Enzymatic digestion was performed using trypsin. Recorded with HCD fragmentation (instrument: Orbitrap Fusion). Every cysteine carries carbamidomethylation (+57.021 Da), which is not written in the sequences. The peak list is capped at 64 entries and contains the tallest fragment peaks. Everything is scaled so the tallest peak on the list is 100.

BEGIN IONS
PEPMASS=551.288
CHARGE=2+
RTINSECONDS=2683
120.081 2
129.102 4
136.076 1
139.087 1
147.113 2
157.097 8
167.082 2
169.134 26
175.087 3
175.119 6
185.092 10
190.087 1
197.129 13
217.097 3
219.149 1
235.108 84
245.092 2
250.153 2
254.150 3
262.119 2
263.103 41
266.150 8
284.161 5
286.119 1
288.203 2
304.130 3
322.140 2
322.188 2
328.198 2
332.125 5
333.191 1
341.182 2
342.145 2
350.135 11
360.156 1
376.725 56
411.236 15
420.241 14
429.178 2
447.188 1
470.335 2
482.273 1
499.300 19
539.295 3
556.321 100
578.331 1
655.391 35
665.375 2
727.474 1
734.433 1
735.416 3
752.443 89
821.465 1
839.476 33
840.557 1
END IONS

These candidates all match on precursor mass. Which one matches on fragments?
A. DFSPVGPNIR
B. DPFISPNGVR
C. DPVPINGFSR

Which one? A, DFSPVGPNIR.

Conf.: 99%
Ion assignments:
120.081,immonium F
129.102,VG-CO internal
157.097,VG internal
167.082,SP-H2O internal
169.134,PV-CO internal
175.119,y1
185.092,SP internal
197.129,PV internal
235.108,a2
245.092,b2-H2O
254.150,PVG internal
263.103,b2
266.150,SPV-H2O internal
284.161,SPV internal
288.203,y2
322.140,a3
328.198,y6²⁺
332.125,b3-H2O
341.182,SPVG internal
350.135,b3
376.725,y7²⁺
411.236,y8-H2O²⁺
420.241,y8²⁺
429.178,b4-H2O
447.188,b4
482.273,y4-NH3
499.300,y4
539.295,y5-NH3
556.321,y5
578.331,PVGPNI internal
655.391,y6
735.416,y7-NH3
752.443,y7
821.465,y8-H2O
839.476,y8